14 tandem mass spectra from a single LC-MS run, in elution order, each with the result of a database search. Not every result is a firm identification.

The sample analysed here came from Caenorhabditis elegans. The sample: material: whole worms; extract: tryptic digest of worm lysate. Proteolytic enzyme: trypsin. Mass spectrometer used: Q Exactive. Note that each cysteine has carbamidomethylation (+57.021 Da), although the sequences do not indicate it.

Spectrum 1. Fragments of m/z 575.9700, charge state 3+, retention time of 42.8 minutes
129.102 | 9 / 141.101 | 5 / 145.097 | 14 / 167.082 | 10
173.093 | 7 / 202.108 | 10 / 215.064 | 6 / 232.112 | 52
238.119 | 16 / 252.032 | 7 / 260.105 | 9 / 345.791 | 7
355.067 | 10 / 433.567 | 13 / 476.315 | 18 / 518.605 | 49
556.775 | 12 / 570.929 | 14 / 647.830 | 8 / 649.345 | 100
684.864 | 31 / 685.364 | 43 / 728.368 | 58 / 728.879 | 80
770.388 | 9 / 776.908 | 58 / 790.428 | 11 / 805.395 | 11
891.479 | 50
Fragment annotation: 649.345 (y11++), 684.864 (y12++ +A), 776.908 (y14++ +PS), 173.093 (b2+ +TA), 145.097 (a2+), 685.364 (y12++ 13C)
Call: TAPSAPCAQAPQLTRR as its M+1 isotope
Est. probability: 0.90
Runners-up: none in contention
Modified residues: only the fixed ones | Molecular formula: C71H121N25O23S | Matched intensity: 35% | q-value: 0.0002 | Protein's organism: Caenorhabditis elegans

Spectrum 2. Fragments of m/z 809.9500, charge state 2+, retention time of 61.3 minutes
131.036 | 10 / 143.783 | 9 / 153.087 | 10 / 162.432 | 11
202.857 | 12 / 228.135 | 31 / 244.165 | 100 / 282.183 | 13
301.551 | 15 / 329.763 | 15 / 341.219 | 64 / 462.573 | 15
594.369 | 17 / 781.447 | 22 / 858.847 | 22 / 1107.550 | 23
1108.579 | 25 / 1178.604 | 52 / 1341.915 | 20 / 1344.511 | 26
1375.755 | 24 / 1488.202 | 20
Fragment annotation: 244.165 (y2+ +PK), 1107.550 (y9+), 1178.604 (y10+ +A), 228.135 (b3+ +AGV), 341.219 (b4+ +L)
Call: AGVLVAAQNCYKVPK as its M+1 isotope
Est. probability: 0.90
Runners-up: none in contention
Modified residues: only the fixed ones | Molecular formula: C72H120N20O20S | Matched intensity: 49% | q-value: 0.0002 | Protein's organism: Caenorhabditis elegans

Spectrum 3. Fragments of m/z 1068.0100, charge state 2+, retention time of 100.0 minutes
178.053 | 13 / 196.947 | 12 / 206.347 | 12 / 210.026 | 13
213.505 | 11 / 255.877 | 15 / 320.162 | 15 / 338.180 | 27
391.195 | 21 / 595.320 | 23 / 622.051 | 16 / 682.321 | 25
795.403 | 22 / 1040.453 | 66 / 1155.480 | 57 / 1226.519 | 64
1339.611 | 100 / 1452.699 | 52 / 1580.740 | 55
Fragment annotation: 338.180 (y2+ +YR), 595.320 (y4+ +KE), 1040.453 (y8+), 1155.480 (y9+ +D), 1226.519 (y10+ +A), 1339.611 (y11+ +L), 1452.699 (y12+ +I), 1580.740 (y14+ +GA), 320.162 (b3+ +ATF), 391.195 (b4+ +A), 682.321 (b7+ +YGA), 795.403 (b8+ +I)
Call: ATFAYGAILADSENDKEYR as its M+1 isotope
Est. probability: 0.99
Runners-up: none in contention
Modified residues: none | Molecular formula: C94H140N24O33 | Matched intensity: 85% | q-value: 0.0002 | Protein's organism: Caenorhabditis elegans

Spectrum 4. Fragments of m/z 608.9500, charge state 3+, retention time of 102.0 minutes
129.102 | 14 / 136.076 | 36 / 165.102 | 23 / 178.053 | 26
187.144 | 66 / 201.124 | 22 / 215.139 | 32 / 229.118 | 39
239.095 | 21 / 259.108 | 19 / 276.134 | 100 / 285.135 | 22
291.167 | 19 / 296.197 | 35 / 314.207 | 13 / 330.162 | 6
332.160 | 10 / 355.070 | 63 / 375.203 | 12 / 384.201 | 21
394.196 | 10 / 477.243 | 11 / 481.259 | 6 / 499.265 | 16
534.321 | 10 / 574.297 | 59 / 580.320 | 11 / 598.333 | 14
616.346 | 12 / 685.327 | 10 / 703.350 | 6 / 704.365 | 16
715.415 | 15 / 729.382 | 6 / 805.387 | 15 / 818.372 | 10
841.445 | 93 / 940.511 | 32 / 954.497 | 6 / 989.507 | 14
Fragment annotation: 291.167 (y3+ +GSK), 477.243 (y4+ +W), 574.297 (y5+ +P), 703.350 (y6+ +E), 818.372 (y7+ +D), 215.139 (b2+ +TI), 499.265 (b4+ +FH), 598.333 (b5+ +V), 729.382 (b6+ +M), 129.102 (y1-H2O+), 685.327 (y6-H2O+), 481.259 (b4-H2O+), 580.320 (b5-H2O+), 187.144 (a2+), 384.201 (int FHV), 136.076 (imm Y)
Call: TIFHVMYNDEPWGSK as its M+1 isotope
Est. probability: 0.70
Runners-up: TIFHVMYN[Deamidated]DEPWGSK, 0.30
Protein's organism: Caenorhabditis elegans

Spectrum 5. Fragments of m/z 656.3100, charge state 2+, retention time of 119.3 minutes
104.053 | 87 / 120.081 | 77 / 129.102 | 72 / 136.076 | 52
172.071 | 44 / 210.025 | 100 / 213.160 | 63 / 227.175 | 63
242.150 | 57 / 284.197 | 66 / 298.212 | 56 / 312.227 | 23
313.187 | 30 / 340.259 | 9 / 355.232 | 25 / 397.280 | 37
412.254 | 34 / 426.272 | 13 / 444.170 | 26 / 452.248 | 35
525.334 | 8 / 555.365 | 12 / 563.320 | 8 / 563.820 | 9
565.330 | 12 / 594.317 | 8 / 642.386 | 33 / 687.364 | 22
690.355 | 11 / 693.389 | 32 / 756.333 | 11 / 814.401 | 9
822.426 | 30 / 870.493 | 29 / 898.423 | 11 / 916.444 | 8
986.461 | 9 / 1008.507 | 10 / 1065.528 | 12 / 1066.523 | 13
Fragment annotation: 452.248 (y4+), 565.330 (y5+ +I), 693.389 (y6+ +Q), 822.426 (y7+ +E), 1008.507 (y8+ +W), 1065.528 (y9+ +G), 129.102 (y1-H2O+), 104.053 (imm M), 120.081 (imm F), 1066.523 (y9+ 13C)
Call: MN[Deamidated]GWEQIFSAK
Est. probability: 0.85
Runners-up: another sequence or form, 0.15
Modified residues: deamidation on N2 | Molecular formula: C59H86N14O18S | Matched intensity: 30% | Protein's organism: Caenorhabditis elegans

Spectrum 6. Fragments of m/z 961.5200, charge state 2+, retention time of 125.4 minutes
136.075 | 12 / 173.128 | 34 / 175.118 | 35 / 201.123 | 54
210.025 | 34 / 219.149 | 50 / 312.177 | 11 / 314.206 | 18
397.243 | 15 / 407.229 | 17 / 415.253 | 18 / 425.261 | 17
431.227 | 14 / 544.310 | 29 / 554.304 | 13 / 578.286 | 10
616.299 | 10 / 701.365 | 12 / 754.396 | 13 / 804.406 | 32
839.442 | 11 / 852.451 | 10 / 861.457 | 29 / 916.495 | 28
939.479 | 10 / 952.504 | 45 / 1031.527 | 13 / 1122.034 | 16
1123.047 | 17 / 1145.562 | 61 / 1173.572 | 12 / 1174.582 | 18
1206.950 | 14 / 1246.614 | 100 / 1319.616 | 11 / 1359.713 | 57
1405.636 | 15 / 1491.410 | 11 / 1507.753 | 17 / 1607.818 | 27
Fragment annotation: 175.118 (y1+ +R), 312.177 (y2+ +H), 425.261 (y3+ +L), 554.304 (y4+ +E), 701.365 (y5+ +F), 916.495 (y7+ +SK), 1031.527 (y8+ +D), 1145.562 (y9+ +N), 1246.614 (y10+ +T), 1607.818 (y13+ +TFL), 804.406 (y13++), 201.123 (b2+ +SL), 314.206 (b3+ +L), 415.253 (b4+ +T), 397.243 (b4-H2O+), 544.310 (b5-H2O+), 173.128 (a2+), 952.504 (parent-NH3++)
Call: SLLTFLTNDSKFELHR as its M+1 isotope
Est. probability: 0.99
Runners-up: none in contention
Modified residues: none | Molecular formula: C87H137N23O26 | Matched intensity: 58% | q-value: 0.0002

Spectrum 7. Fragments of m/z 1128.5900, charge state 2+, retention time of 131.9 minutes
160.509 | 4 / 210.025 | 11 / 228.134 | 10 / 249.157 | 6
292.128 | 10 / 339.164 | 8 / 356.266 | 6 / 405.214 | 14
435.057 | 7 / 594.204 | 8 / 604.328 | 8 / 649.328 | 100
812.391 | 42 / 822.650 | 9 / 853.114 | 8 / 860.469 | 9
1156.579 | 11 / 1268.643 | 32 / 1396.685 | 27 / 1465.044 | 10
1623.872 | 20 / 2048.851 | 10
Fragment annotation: 649.328 (y6+), 812.391 (y7+ +Y), 1268.643 (y11+), 1396.685 (y12+ +Q), 405.214 (b3+ +IYQ), 249.157 (a2+), 228.134 (int NI), 292.128 (int YQ)
Call: IYQAGVNIQITELYPGGQYK as its M+1 isotope
Est. probability: 0.85
Runners-up: IYQAGVN[Deamidated]IQITELYPGGQYK, 0.05
Modified residues: none | Molecular formula: C104H159N25O31 | Matched intensity: 65% | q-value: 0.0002 | Protein's organism: Caenorhabditis elegans

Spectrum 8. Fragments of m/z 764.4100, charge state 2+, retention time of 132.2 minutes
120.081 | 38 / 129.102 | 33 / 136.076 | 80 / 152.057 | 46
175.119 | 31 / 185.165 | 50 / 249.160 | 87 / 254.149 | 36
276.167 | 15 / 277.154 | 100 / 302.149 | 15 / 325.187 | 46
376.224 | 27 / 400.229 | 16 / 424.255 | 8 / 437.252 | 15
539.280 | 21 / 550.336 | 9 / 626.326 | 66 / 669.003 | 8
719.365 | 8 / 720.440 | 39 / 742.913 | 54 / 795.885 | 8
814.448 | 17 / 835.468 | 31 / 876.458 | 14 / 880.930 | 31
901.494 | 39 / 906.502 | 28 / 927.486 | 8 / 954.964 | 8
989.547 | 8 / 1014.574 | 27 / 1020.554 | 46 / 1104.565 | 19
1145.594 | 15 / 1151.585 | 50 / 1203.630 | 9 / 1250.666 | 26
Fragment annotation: 175.119 (y1+ +R), 437.252 (y3+ +YV), 550.336 (y4+ +L), 720.440 (y6+ +GI), 835.468 (y7+ +D), 906.502 (y8+ +A), 1020.554 (y9+ +N), 1151.585 (y10+ +M), 1250.666 (y11+ +V), 277.154 (b2+ +YL), 376.224 (b3+ +V), 249.160 (a2+), 136.076 (imm Y)
Call: YLVMNADGILYVR as its M+1 isotope
Est. probability: 0.99
Runners-up: none in contention
Modified residues: none | Molecular formula: C70H111N17O19S | Matched intensity: 46% | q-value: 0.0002 | Protein's organism: Caenorhabditis elegans

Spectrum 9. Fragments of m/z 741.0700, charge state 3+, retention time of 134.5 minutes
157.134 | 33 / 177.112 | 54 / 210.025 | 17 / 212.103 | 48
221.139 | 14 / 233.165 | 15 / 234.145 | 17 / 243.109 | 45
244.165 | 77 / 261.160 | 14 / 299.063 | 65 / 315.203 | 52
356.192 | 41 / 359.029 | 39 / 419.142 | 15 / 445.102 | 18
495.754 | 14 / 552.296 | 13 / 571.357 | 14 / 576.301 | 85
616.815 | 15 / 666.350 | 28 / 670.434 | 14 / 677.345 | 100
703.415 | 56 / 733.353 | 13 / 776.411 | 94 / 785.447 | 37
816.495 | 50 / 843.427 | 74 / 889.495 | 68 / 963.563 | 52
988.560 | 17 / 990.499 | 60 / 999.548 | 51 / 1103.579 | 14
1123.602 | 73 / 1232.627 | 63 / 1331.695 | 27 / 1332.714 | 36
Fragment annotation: 234.145 (y2+ +SK), 576.301 (y6+), 677.345 (y7+ +T), 776.411 (y8+ +V), 889.495 (y9+ +I), 988.560 (y10+ +V), 843.427 (b8+), 990.499 (b9+ +F), 495.754 (b9++), 1103.579 (b10+ +L), 552.296 (b10++), 1232.627 (b11+ +E), 616.815 (b11++), 1331.695 (b12+ +V), 666.350 (b12++), 315.203 (y3-H2O+), 233.165 (int FL-CO), 261.160 (int FL)
Call: IRSENGSVFLEVIVTGADVSK as its M+1 isotope
Est. probability: 0.90
Runners-up: none in contention
Modified residues: none | Molecular formula: C97H162N26O33 | Matched intensity: 47% | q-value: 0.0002 | Protein's organism: Caenorhabditis elegans

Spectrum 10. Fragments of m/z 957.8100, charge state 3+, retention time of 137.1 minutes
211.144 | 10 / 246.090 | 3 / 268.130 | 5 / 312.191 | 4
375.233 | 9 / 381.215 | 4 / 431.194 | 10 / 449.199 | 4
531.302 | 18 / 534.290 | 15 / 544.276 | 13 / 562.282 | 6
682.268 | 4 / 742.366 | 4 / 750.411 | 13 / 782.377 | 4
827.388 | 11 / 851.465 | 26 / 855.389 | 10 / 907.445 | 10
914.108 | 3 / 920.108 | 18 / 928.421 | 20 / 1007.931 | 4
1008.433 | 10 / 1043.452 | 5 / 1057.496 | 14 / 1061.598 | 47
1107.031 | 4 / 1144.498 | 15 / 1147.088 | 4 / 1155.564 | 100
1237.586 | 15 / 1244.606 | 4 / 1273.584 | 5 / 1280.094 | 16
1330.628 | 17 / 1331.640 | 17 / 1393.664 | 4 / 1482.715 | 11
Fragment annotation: 375.233 (y3+ +SLR), 928.421 (y8+), 1043.452 (y9+ +D), 1144.498 (y10+ +T), 1482.715 (y13+ +PLK), 827.388 (y15++ +GN), 1280.094 (y23++), 1330.628 (y24++ +T), 211.144 (b2+ +LP), 312.191 (b3+ +T), 562.282 (b5+ +SY), 381.215 (b4-H2O+), 544.276 (b5-H2O+), 534.290 (a5+), 449.199 (int PTSY)
Call: LPTSYPVSSWVGNPLKTDGYMSDSLR as its M+1 isotope
Est. probability: 0.45
Runners-up: LPTSYPVSSWVGN[Deamidated]PLKTDGYMSDSLR, 0.45
Protein's organism: Caenorhabditis elegans

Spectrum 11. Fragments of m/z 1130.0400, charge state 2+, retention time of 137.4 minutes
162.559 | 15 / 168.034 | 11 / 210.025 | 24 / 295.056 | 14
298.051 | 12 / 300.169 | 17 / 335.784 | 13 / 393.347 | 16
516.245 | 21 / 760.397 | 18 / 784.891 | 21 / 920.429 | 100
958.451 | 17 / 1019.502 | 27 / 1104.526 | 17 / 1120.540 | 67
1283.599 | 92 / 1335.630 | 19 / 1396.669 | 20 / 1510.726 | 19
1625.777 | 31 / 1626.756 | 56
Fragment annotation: 760.397 (y8+), 920.429 (y9+ +C), 1019.502 (y10+ +V), 1120.540 (y11+ +T), 1283.599 (y12+ +Y), 1396.669 (y13+ +L), 1510.726 (y14+ +N), 1625.777 (y15+ +D), 516.245 (b5-H2O+), 958.451 (b9-NH3+)
Call: EGVTFVDNLYTVCGGGDVISR as its M+1 isotope
Est. probability: 0.80
Runners-up: EGVTFVDN[Deamidated]LYTVCGGGDVISR, 0.05
Protein's organism: Caenorhabditis elegans

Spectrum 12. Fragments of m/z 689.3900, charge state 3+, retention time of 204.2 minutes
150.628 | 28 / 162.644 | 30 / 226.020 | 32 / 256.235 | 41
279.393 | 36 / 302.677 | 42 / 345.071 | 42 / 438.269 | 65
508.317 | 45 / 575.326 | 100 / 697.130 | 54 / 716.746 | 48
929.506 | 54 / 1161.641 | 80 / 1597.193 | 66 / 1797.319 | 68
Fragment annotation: nothing assigned
Call: no confident match

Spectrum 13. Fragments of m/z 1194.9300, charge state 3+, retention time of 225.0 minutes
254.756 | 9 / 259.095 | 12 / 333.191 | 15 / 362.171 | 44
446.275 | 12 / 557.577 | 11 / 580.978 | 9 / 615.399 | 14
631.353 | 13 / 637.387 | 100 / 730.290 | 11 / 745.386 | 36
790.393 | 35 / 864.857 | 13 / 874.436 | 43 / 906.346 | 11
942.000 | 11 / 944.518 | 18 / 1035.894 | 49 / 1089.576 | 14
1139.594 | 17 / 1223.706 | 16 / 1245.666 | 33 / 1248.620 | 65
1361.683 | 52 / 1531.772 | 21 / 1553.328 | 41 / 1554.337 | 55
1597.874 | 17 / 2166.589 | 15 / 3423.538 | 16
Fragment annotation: 333.191 (y3+ +GTR), 446.275 (y4+ +L), 631.353 (y7+ +GGA), 745.386 (y8+ +N), 874.436 (y9+ +E), 1248.620 (y12+ +CTI), 1361.683 (y13+ +I), 1531.772 (y15+ +AV), 790.393 (b7+)
Call: IYIDDGLISLIVESCEETAVICTIENGGALGTR as its M+1 isotope
Est. probability: 0.90
Runners-up: none in contention
Modified residues: only the fixed ones | Molecular formula: C153H253N39O55S2 | Matched intensity: 35% | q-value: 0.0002 | Protein's organism: Caenorhabditis elegans

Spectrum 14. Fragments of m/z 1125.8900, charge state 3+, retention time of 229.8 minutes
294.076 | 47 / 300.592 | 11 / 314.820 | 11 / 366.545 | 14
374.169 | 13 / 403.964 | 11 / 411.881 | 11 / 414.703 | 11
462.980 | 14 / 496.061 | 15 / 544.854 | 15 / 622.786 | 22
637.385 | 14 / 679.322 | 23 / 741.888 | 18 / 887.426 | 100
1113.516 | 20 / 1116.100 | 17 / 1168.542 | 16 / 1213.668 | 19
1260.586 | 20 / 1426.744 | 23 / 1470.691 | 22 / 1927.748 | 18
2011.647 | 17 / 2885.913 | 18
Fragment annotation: 294.076 (y2+ +DC), 887.426 (b8+), 1113.516 (b10+ +PE), 1260.586 (b11+ +F), 679.322 (b12++ +P), 374.169 (int PEF)
Call: YTHAATEIPEFPIPPDVALELLM[Oxidation]AANFLDC as its M+1 isotope
Est. probability: 0.55
Runners-up: YTHAATEIPEFPIPPDVALELLM[Oxidation]AAN[Deamidated]FLDC, 0.05; another sequence or form, 0.40